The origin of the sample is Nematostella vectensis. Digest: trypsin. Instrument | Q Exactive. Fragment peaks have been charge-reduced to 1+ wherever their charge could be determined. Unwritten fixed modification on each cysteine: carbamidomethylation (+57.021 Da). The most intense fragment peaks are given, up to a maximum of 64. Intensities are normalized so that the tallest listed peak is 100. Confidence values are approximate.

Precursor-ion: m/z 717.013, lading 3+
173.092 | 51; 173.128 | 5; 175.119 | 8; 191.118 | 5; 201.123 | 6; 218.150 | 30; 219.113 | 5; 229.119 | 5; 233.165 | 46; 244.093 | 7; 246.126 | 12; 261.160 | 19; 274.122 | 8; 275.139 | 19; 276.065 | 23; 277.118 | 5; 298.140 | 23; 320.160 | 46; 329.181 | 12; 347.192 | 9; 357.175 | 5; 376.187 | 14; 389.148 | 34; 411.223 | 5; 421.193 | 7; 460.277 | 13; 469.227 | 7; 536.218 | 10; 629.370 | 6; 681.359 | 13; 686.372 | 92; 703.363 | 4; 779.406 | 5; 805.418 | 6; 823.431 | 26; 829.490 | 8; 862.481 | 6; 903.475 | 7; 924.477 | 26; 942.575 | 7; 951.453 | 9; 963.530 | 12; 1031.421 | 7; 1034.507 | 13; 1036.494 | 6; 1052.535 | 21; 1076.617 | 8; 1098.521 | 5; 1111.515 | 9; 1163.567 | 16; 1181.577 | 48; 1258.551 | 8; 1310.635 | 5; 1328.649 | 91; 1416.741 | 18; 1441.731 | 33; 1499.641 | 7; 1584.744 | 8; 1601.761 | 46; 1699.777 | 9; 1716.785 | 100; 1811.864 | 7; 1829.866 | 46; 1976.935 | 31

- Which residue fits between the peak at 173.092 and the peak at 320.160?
  Taking the difference yields 147.068, in agreement with phenylalanine (F), residue mass 147.068.

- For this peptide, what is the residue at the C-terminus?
  Residue: lysine (K).

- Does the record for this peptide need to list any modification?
  None.

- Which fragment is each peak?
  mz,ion
218.150,y2
347.192,y3
460.277,y4
686.372,y6
823.431,y7
924.477,y8
1052.535,y9
1181.577,y10
1328.649,y11
1441.731,y12
1601.761,y13
1716.785,y14
1829.866,y15
1976.935,y16
173.092,b2
320.160,b3
201.123,y2-NH3
329.181,y3-H2O
805.418,y7-H2O
1163.567,y10-H2O
1310.635,y11-H2O
1584.744,y13-NH3
1699.777,y14-NH3
1811.864,y15-H2O
191.118,internal-AF-CO
219.113,internal-AF
229.119,internal-LD
233.165,internal-FL-CO
246.126,internal-CL-CO
261.160,internal-FL
274.122,internal-CL
276.065,internal-DC
277.118,internal-FE
376.187,internal-FLD
389.148,internal-LDC
421.193,internal-CLF
469.227,internal-PELE
536.218,internal-FLDC

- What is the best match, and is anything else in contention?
  - TAFLDCLFEQTHPELEAK [99%]